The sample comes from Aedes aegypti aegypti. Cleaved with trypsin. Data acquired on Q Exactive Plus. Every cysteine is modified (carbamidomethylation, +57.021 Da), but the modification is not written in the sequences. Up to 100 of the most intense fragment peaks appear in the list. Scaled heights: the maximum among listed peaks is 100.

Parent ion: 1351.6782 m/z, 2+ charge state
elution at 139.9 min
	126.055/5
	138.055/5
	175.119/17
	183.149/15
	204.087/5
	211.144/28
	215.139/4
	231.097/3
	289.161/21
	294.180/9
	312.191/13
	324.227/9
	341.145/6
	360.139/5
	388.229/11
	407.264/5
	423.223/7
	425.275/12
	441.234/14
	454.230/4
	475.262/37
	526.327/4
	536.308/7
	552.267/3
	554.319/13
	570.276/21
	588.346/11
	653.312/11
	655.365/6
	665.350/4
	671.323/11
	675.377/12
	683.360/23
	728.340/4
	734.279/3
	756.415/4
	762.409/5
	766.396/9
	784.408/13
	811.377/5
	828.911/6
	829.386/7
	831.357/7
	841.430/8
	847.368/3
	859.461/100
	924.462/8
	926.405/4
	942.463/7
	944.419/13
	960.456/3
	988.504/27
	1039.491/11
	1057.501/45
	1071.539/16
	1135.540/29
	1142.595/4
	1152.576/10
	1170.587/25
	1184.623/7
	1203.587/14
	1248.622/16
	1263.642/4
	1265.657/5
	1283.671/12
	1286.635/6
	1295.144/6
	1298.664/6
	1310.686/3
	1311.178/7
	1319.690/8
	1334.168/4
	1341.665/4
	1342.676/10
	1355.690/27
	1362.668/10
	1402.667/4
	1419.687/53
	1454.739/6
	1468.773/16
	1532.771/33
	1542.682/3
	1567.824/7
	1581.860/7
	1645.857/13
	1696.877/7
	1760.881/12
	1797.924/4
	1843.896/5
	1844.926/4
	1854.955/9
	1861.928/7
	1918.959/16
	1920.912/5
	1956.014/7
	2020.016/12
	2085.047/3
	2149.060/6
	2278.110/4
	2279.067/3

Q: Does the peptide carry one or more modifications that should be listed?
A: Yes, oxidation on M16.

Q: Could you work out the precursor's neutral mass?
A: Take the m/z, subtract 1.00728, multiply what remains by 2, and you get 2701.342 Da.

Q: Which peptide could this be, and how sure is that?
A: IPLTEETGTDILGNIM(ox)EPSSLSVNR
Chance of being right: 99%

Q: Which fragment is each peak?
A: y1 175.12, a2 183.15, b2 211.14, int LT 215.14, int TE 231.10, y2 289.16, int PLT-H2O 294.18, int PLT 312.19, b3 324.23, int TEE 360.14, y3 388.23, b4-H2O 407.26, b4 425.28, int PLTE 441.23, y4 475.26, a5 526.33, b5-H2O 536.31, b5 554.32, int PLTEE 570.28, y5 588.35, a6 655.37, b6-H2O 665.35, int PLTEET 671.32, y6 675.38, b6 683.36, a7 756.42, y7 762.41, b7-H2O 766.40, b7 784.41, b8 841.43, y8 859.46, b9-H2O 924.46, y9 988.50, b10-H2O 1039.49, b10 1057.50, y10-CH4SO 1071.54, y10 1135.54, a11 1142.60, b11-H2O 1152.58, b11 1170.59, y11-CH4SO 1184.62, y11 1248.62, b12-H2O 1265.66, b12 1283.67, y24-NH3++ 1286.64, y24++ 1295.14, y12-CH4SO 1298.66, p-H2O++ 1342.68, y13-CH4SO 1355.69, y12 1362.67, y13-NH3 1402.67, y13 1419.69, b14 1454.74, y14-CH4SO 1468.77, y14 1532.77, b15 1567.82, y15-CH4SO 1581.86, y15 1645.86, y16-CH4SO 1696.88, y16 1760.88, y17-CH4SO 1797.92, b17 1843.90, y18-CH4SO 1854.96, y17 1861.93, y18 1918.96, y20-CH4SO 2085.05

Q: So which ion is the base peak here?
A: m/z 859.461 is due to y8, that is, the last 8 residues (PSSLSVNR), charge 1+.

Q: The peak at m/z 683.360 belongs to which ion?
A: You are looking at b6 at m/z 683.360, which corresponds to the first 6 residues (IPLTEE), charge 1+.